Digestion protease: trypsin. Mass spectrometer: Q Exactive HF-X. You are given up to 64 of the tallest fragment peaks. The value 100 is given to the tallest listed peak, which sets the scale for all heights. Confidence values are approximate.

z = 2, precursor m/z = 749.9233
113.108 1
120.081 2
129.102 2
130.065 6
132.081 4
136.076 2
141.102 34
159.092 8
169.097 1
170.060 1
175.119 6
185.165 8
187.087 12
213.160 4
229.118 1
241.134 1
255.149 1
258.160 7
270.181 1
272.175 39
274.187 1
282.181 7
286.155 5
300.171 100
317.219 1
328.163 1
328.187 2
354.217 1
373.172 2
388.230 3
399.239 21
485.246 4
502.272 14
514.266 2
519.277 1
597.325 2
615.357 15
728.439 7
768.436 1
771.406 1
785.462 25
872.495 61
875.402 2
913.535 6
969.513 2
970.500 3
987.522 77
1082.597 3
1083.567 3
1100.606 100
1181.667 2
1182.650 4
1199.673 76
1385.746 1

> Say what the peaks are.
175.119: y1, 274.187: y2, 388.230: y3, 502.272: y4, 615.357: y5, 728.439: y6, 785.462: y7, 872.495: y8, 987.522: y9, 1100.606: y10, 1199.673: y11, 1385.746: y12, 300.171: b2, 399.239: b3, 771.406: b7, 485.246: y4-NH3, 768.436: y7-NH3, 969.513: y9-H2O, 970.500: y9-NH3, 1082.597: y10-H2O, 1181.667: y11-H2O, 1182.650: y11-NH3, 272.175: a2, 185.165: internal VL-CO, 213.160: internal VL, 229.118: internal LD, 258.160: internal WV-CO, 286.155: internal WV, 328.163: internal NNV, 328.187: internal VLD, 373.172: internal LDSG, 514.266: internal WVLD, 159.092: imm W

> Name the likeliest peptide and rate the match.
LWVLDSGLINNVR, confident